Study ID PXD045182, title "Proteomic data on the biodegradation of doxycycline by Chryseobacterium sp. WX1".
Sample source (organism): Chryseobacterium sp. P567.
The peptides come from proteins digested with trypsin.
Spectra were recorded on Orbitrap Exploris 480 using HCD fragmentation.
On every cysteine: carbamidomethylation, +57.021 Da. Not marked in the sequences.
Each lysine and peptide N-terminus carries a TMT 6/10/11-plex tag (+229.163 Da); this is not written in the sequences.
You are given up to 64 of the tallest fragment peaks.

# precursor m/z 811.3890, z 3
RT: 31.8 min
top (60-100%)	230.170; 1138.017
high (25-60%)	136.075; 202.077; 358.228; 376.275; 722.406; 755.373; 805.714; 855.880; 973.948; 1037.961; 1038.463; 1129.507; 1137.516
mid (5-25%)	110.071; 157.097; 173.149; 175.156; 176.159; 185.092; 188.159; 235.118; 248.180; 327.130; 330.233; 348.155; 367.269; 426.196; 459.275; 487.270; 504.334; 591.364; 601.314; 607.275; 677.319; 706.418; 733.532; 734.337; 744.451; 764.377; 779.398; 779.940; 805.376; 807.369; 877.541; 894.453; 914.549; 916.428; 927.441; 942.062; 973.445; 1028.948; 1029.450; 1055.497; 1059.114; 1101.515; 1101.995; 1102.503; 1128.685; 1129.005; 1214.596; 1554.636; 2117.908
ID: QEGGYYQYINAGDMSQK and a sodium ion in place of a proton (+21.982 Da), position not fixed by the fragments
Estimated confidence: 0.90
Observed mass: 2431.145 Da
Fragment matches: 376.275 = y1 | 504.334 = y2 | 591.364 = y3 | 722.406 = y4 | 916.428 = y6 | 1101.515 = y8 | 1214.596 = y9 | 973.445 = y15 2+ | 1037.961 = y16 2+ | 358.228 = b1 | 487.270 = b2 | 601.314 = b4 | 764.377 = b5 | 927.441 = b6 | 1055.497 = b7 | 1029.450 = y16-NH3 2+ | 1038.463 = b7-NH3 | 330.233 = a1 | 459.275 = a2 | 805.714 = precursor-NH3 3+ | 136.075 = Y immonium | 230.170 = tag ion | 973.948 = y15 2+ isotope